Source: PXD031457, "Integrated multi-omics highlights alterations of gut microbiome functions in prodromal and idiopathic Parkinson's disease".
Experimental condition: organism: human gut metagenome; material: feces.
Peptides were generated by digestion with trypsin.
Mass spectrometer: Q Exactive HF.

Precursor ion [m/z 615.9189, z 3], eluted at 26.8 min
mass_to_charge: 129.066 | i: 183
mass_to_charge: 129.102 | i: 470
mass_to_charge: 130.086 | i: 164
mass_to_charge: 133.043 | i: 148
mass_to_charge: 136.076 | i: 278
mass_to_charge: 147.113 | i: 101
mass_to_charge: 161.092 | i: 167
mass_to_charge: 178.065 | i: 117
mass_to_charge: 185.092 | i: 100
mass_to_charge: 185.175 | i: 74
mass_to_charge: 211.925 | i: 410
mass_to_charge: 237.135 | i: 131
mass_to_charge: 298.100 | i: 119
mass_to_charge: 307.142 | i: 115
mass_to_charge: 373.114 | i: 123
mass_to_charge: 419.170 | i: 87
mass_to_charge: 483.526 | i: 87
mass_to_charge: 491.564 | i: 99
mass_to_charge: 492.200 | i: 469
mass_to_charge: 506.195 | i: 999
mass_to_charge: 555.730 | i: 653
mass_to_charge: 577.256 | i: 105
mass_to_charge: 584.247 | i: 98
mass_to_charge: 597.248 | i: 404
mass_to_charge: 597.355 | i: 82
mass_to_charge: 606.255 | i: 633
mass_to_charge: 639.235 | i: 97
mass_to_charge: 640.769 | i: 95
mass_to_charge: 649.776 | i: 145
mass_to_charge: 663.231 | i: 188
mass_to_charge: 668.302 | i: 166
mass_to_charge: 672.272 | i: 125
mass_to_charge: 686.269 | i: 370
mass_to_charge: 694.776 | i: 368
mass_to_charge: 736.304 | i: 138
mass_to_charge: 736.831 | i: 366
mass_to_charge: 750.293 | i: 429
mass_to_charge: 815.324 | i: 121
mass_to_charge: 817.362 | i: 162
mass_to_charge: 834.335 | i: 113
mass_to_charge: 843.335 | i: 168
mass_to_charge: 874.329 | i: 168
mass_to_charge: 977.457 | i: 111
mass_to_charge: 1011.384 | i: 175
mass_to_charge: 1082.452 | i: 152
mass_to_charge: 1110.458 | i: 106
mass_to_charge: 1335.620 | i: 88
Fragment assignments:
mz,ion
161.092,y2
736.304,y7
663.231,b5
874.329,b8
1011.384,b9
506.195,b9(2+)
1110.458,b10
555.730,b10(2+)
606.255,b11(2+)
686.269,b12(2+)
750.293,b13(2+)
843.335,b15(2+)
817.362,y8-H2O
597.248,b11-H2O(2+)
834.335,b15-H2O(2+)
129.066,internal-GA
237.135,internal-HV
133.043,imm C(cam)
Suggested sequence: RC[+57.0215]EC[+57.0215]GPGGHVTC[+57.0215]QEGAA (99%)
PTMs: carbamidomethylation on C2, carbamidomethylation on C4 and carbamidomethylation on C12; Formula: C70H112N26O27S3; Error: -0.2 ppm; Intensity explained: 52%; Bonds covered: 8 of 16; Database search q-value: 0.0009; Termini: one end was not made by the enzyme; Stretches of unproven order: R1-G5, P6-G8, E14-G15